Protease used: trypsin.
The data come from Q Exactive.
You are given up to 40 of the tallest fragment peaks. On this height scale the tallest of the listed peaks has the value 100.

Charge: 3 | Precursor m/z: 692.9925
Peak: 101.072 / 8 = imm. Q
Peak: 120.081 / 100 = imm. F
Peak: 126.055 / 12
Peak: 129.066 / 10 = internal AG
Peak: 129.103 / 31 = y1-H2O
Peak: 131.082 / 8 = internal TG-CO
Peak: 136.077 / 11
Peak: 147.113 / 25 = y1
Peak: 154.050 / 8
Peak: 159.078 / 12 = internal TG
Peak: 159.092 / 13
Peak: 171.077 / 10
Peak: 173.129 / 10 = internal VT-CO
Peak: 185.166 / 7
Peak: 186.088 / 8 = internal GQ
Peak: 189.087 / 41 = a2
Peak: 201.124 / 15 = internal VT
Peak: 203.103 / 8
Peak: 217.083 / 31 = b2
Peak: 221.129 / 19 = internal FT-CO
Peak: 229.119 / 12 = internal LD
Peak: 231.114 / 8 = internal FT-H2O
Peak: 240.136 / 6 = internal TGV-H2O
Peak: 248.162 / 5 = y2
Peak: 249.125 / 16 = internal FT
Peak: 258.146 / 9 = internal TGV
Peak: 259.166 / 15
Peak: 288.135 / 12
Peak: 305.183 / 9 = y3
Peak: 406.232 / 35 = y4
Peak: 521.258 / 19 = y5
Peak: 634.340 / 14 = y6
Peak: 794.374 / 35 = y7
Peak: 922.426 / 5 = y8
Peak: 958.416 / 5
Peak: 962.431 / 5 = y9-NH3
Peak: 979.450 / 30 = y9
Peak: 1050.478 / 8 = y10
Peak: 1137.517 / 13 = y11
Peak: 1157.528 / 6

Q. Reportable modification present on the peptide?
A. Yes, record carbamidomethylation on C14.

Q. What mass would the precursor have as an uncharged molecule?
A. 2075.956 Da, i.e. (m/z − 1.00728) × 3.

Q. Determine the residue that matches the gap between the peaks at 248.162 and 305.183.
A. Difference 57.021, in line with glycine (G) (residue mass 57.021).

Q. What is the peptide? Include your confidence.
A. SEFTGVTFASAGQC(cam)LDTGTK
Chance of being right: 0.99
Alternatives: none found

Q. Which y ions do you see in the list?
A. y1, y2, y3, y4, y5, y6, y7, y8, y9, y10 and y11.